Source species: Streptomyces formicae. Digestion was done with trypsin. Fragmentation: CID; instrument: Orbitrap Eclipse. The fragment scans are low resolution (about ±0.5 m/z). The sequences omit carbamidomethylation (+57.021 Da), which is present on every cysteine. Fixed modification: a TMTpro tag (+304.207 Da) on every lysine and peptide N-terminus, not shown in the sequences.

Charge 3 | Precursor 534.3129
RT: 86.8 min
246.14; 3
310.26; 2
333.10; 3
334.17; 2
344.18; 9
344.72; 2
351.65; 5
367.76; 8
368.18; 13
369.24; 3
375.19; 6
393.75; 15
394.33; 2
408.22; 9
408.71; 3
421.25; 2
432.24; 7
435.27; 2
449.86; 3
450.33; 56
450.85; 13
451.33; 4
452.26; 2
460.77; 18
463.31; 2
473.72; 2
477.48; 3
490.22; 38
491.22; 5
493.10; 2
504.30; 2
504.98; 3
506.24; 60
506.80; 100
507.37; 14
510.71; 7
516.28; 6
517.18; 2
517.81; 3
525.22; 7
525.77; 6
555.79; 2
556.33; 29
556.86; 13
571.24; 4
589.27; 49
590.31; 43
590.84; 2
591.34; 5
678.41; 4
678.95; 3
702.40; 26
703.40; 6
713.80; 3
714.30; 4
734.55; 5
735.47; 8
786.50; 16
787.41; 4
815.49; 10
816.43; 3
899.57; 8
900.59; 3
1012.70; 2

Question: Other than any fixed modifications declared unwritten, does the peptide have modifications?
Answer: Negative.

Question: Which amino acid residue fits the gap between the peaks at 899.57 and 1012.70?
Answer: The gap amounts to 113.13; the matching residue is leucine or isoleucine (L/I) at residue mass 113.08.

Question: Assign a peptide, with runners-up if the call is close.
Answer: DGIPVLLVDEAR
ID confidence: 0.99

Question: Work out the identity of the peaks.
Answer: [(506.24, "y9++"), (450.33, "b6++"), (589.27, "y5"), (490.22, "y4"), (556.33, "b8++"), (702.40, "y6"), (786.50, "b5"), (393.75, "b5++"), (815.49, "y7"), (344.18, "b4++"), (408.22, "y7++"), (899.57, "b6"), (703.40, "y6 isotope"), (375.19, "y3"), (491.22, "y4 isotope"), (351.65, "y6++"), (678.41, "b10++"), (787.41, "b5 isotope"), (900.59, "b6 isotope"), (246.14, "y2"), (816.43, "y7 isotope"), (1012.70, "b7")]

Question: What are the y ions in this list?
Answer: y2, y3, y4, y5, y6, y7 and y9.